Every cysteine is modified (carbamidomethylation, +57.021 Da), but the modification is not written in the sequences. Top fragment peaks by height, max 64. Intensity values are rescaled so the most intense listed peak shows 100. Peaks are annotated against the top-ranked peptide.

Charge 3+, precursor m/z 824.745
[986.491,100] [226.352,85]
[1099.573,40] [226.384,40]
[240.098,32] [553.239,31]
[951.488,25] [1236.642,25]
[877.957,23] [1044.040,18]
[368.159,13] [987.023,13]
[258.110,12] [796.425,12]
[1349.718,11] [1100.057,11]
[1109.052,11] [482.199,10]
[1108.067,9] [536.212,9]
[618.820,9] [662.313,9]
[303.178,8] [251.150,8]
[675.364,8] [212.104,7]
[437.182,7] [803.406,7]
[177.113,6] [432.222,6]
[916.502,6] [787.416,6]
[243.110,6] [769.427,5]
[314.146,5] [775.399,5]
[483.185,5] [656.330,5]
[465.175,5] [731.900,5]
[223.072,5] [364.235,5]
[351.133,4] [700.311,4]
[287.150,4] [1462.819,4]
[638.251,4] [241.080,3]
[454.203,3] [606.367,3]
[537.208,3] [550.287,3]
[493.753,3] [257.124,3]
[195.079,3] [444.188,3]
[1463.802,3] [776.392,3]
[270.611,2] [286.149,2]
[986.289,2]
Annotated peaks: 303.178 = y2 +QR; 432.222 = y3 +E; 662.313 = y5 +TE; 775.399 = y6 +L; 986.491 = y8 +PN; 493.753 = y8^2; 1099.573 = y9 +L; 550.287 = y9^2; 1236.642 = y10 +H; 618.820 = y10^2; 1349.718 = y11 +L; 675.364 = y11^2; 1462.819 = y12 +I; 731.900 = y12^2; 796.425 = y13^2 +E; 877.957 = y14^2 +Y; 951.488 = y15^2 +F; 987.023 = y16^2 +A; 1044.040 = y17^2 +N; 1108.067 = y18^2 +Q; 258.110 = b2 +EQ; 286.149 = y2-17; 787.416 = y13-18^2; 240.098 = b2-18; 241.080 = b2-17; 368.159 = b3-18; 482.199 = b4-18; 483.185 = b4-17; 553.239 = b5-18; 700.311 = b6-18; 212.104 = internal-PN; 243.110 = internal-QN; 251.150 = internal-LH; 257.124 = internal-QQ; 314.146 = internal-QNA; 364.235 = internal-ILH
Peptide matches:
* EQQNAFYEILHLPNLTEEQR: high, 99%
Modified residues: none; Formula: C109H166N30O36; Monoisotopic mass: 2471.2081 Da; Matched intensity: 67%; Bonds covered: 15 of 19; Measured neutral mass: 2471.213 Da; Order not shown by the fragments: E1-Q2, P13-N14, T16-E17, Q19-R20

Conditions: The sample analysed here came from Homo sapiens. Recorded for this sample: strain: MCF7; material: cells; extract: pan-14-3-3 immunoprecipitation. Proteins were proteolysed with trypsin. Instrument: Orbitrap Exploris 480 (fragmentation by HCD).